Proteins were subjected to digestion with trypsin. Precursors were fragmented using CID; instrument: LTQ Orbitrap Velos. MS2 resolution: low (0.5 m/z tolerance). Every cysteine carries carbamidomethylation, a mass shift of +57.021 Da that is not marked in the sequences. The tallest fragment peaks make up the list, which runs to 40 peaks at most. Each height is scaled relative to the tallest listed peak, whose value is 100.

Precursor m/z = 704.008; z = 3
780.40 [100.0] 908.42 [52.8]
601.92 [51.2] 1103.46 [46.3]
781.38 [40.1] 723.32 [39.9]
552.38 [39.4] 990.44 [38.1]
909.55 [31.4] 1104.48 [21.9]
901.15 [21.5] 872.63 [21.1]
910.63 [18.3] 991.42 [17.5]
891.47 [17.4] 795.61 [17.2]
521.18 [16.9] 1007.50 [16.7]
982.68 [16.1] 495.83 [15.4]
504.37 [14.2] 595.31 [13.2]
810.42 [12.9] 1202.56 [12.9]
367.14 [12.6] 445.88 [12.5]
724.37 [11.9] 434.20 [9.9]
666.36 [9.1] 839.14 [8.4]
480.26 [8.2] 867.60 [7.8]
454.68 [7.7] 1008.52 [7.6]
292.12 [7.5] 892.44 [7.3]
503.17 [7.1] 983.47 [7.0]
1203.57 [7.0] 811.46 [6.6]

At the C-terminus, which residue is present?
The residue is lysine (K).

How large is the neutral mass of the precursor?
2109.002 Da, i.e. (m/z − 1.00728) × 3.

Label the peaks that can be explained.
y_3 at 367.14, b_4 at 434.20, y_9²⁺ at 454.68, y_4 at 480.26, b_5-H2O at 503.17, y_10²⁺ at 504.37, b_5 at 521.18, b_11²⁺ at 552.38, y_5 at 595.31, b_12²⁺ at 601.92, y_6 at 666.36, y_7 at 723.32, y_7 13C at 724.37, y_8 at 780.40, y_8 13C at 781.38, y_16²⁺ at 795.61, y_17²⁺ at 839.14, b_18²⁺ at 872.63, b_19²⁺ or y_19-H2O²⁺ at 901.15, y_9 at 908.42, y_9 13C at 909.55, b_20²⁺ at 982.68, b_10 at 990.44, b_10 13C at 991.42, y_10 at 1007.50, y_10 13C at 1008.52, b_11 at 1103.46, b_11 13C at 1104.48, b_12 at 1202.56, b_12 13C at 1203.57

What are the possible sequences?
YQAASPDEGALVQGGADLGYK - 0.99

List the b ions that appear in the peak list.
b4, b5, b10, b11, b12, b18 and b20.

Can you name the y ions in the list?
y3, y4, y5, y6, y7, y8, y9, y10, y16 and y17.